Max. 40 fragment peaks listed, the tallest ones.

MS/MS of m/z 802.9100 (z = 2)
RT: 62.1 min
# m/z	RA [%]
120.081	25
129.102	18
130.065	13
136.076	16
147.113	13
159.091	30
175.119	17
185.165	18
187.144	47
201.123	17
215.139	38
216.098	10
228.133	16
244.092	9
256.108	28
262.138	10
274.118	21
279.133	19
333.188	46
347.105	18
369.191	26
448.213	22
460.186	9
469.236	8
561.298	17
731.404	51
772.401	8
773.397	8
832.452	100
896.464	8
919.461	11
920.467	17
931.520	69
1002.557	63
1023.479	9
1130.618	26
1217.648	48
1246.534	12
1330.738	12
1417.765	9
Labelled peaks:
175.12,y1+
333.19,y3+
448.21,y4+
561.30,y5+
731.40,y7+
832.45,y8+
931.52,y9+
1002.56,y10+
1130.62,y11+
1217.65,y12+
1330.74,y13+
1417.77,y14+
274.12,b2+
772.40,b7+
256.11,b2-H2O+
369.19,b3-H2O+
201.12,internal SL
216.10,internal SQ
159.09,Imm-W
773.40,b7+ iso1
Leading candidate: WSLSQAVTGLIDTGR via the M+1 peak (0.90)
Share of listed intensity explained: 65%; Bonds covered: 12 of 14; Species: Homo sapiens; Precursor neutral mass: 1603.805 Da (M+1 peak); Order not fixed by the main ion series: G9-L10, T13-G14

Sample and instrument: Sample source (organism): Homo sapiens. Digestion enzyme: trypsin. Precursors were fragmented using HCD.